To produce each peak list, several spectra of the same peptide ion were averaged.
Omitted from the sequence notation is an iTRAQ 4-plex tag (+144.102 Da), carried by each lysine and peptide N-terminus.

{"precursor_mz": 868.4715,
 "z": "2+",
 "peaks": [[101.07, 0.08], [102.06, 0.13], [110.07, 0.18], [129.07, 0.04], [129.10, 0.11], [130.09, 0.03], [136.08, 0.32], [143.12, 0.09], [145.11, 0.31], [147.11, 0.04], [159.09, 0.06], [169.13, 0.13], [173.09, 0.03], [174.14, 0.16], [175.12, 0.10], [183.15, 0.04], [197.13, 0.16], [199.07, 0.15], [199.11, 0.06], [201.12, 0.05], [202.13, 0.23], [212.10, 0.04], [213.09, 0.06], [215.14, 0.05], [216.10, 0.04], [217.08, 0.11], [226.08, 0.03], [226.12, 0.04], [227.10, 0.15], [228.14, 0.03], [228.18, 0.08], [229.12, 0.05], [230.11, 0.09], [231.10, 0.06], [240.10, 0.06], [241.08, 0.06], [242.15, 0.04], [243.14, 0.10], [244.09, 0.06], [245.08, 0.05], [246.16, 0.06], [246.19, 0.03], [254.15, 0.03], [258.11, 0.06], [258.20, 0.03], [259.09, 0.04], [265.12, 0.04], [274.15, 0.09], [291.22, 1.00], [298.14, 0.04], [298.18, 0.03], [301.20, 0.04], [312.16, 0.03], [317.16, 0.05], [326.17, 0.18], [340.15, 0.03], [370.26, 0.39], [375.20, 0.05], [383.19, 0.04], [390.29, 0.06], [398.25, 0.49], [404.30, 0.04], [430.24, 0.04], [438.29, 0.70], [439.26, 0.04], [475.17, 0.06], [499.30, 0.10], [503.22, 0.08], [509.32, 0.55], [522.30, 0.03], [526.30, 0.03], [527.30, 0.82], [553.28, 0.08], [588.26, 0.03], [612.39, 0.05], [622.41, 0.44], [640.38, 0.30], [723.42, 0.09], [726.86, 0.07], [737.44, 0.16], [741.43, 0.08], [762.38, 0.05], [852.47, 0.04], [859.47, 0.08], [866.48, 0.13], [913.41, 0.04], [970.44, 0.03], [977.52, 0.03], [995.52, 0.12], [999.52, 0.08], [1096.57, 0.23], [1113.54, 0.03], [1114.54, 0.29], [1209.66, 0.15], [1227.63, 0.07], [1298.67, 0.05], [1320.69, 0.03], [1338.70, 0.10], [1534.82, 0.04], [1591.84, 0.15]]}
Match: GPVELTEEDIAFK
Probability correct: 99%
Modified residues: only the fixed ones
Backbone bonds with an ion: 11 of 12
Peaks accounted for:
| m/z | ion |
|---|---|
| 102.06 | imm E |
| 145.11 | tag ion |
| 169.13 | internal PV-CO |
| 174.14 | a1 |
| 197.13 | internal PV |
| 201.12 | internal VE-CO |
| 202.13 | b1 |
| 213.09 | internal TE-H2O |
| 215.14 | internal LT |
| 217.08 | internal ED-CO |
| 229.12 | internal VE |
| 231.10 | internal TE |
| 241.08 | internal EE-H2O |
| 243.14 | internal EL |
| 245.08 | internal ED |
| 259.09 | internal EE |
| 291.22 | y1 |
| 326.17 | internal PVE |
| 370.26 | a3 |
| 398.25 | b3 |
| 438.29 | y2 |
| 439.26 | internal PVEL |
| 475.17 | internal TEED |
| 499.30 | a4 |
| 509.32 | y3 |
| 527.30 | b4 |
| 612.39 | a5 |
| 622.41 | y4 |
| 640.38 | b5 |
| 723.42 | b6-H2O |
| 737.44 | y5 |
| 741.43 | b6 |
| 852.47 | b7-H2O |
| 859.47 | parent-H2O++ |
| 866.48 | y6 |
| 977.52 | y7-H2O |
| 995.52 | y7 |
| 999.52 | b8 |
| 1096.57 | y8 |
| 1114.54 | b9 |
| 1209.66 | y9 |
| 1227.63 | b10 |
| 1298.67 | b11 |
| 1320.69 | y10-H2O |
| 1338.70 | y10 |
| 1534.82 | y12 |

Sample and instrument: The sample material stems from Plasmodium falciparum. The technique used to fragment the peptides was HCD.